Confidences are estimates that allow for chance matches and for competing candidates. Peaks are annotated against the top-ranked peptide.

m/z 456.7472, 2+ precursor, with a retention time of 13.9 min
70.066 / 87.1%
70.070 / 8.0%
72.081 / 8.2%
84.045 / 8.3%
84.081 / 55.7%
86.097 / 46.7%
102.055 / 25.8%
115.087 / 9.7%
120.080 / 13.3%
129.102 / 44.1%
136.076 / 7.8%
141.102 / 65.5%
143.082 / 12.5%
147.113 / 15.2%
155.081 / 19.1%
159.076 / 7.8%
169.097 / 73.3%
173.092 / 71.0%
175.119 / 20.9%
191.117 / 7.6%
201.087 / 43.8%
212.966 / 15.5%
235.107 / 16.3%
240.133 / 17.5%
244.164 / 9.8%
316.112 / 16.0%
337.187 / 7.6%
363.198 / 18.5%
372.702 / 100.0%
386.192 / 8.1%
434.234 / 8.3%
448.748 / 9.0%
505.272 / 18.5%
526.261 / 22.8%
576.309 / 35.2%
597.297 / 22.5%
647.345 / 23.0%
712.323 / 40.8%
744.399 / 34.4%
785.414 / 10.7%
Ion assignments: 70.066 = Imm-P, 115.087 = int(AA-CO), 141.102 = a2, 143.082 = int(AA), 159.076 = int(AS), 169.097 = b2, 175.119 = y1, 240.133 = int(APA), 337.187 = b4, 363.198 = y3, 372.702 = y8++, 434.234 = y4, 505.272 = y5, 576.309 = y6, 647.345 = y7, 744.399 = y8
Possible sequences:
#1 PAPAAAASTR, very high, 99%
Theoretical neutral mass: 911.4825 Da
Precursor error: -2.9 ppm
Explained intensity: 50%
Cleavages seen: 7 of 9
From protein: ATP-dependent RNA helicase DHX29 (DHX29, E1B9N7)
Residues: 45-54
Protein's organism: Bos taurus
Order taken from the database: P1-A2, S8-T9

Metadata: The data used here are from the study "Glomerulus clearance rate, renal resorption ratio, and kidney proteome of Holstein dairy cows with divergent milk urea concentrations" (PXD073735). organism=Bos taurus. Recorded for this sample: strain: German Holstein; material: kidney cortex and medulla; medium: total mixed ration, 15% crude protein. Digested with trypsin. Source instrument: Q Exactive HF.